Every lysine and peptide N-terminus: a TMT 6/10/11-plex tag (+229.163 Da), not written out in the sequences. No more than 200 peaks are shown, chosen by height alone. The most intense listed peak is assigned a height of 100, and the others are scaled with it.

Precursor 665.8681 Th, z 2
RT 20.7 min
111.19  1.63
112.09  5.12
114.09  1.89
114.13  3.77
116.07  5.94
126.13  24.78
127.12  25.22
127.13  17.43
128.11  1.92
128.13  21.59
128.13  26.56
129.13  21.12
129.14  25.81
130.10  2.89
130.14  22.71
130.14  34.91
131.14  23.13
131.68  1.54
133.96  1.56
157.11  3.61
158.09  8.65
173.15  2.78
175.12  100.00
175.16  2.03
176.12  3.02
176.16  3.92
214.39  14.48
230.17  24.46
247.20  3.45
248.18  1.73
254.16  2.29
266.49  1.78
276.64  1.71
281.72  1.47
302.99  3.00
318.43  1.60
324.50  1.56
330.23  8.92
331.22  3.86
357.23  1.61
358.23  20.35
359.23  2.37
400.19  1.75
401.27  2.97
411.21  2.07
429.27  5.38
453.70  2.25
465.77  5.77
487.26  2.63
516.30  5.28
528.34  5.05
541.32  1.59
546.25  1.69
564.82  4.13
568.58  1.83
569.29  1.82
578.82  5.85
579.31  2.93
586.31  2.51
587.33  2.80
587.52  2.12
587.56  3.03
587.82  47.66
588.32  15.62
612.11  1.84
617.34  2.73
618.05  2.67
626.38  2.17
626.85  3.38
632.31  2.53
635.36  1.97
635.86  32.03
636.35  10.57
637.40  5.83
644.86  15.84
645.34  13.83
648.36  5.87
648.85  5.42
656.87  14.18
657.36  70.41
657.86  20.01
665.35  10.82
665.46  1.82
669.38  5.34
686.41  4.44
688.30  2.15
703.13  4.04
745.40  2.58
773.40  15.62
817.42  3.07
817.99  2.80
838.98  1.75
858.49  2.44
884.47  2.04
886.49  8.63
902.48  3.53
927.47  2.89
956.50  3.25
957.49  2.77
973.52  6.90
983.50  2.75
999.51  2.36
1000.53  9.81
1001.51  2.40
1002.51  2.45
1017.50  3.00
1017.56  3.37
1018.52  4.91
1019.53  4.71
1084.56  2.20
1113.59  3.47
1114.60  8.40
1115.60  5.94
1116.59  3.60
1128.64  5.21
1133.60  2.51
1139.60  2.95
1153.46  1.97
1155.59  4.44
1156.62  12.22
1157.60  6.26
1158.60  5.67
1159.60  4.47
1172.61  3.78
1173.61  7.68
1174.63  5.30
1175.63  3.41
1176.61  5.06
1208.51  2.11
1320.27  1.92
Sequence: QASEQLNRR, confident, 99%
Mods: only the fixed ones
Mass error: -7.5 ppm
Intensity explained: 63%
Bonds covered: 8 of 8
Source protein: Dystrophin (DMD, A0A9L0RJK9)
Protein's organism: Equus caballus
Order taken from the database: none
Fragment annotation: {"175.12": "y1", "657.36": "precursor-NH3^2", "130.14": "reporter", "128.13": "reporter", "129.14": "reporter", "127.12": "reporter", "126.13": "reporter", "230.17": "tag ion", "131.14": "reporter", "130.14": "reporter", "128.13": "reporter", "129.13": "reporter", "358.23": "b1", "657.86": "precursor-NH3^2 13C", "127.13": "reporter", "773.40": "b5", "656.87": "precursor-H2O^2", "645.34": "b4", "1156.62": "b8", "1000.53": "b7", "330.23": "a1", "158.09": "y1-NH3", "886.49": "b6", "973.52": "y8", "578.82": "b8^2", "429.27": "b2", "669.38": "y5-NH3", "516.30": "b3", "1128.64": "a8", "112.09": "immonium R-NH3", "686.41": "y5", "331.22": "y2", "157.11": "y1-H2O", "902.48": "y7", "956.50": "y8-NH3", "176.12": "y1 13C", "401.27": "a2", "1139.60": "b8-NH3", "579.31": "b8^2 13C", "957.49": "y8-NH3 13C", "983.50": "b7-NH3", "617.34": "a4", "487.26": "y8^2", "745.40": "a5", "858.49": "a6", "359.23": "b1 13C", "884.47": "y7-H2O", "541.32": "y4-NH3"}

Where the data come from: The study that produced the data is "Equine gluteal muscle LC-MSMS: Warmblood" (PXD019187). Organism(s): Equus caballus. enzyme=trypsin. Which instrument? Q Exactive HF.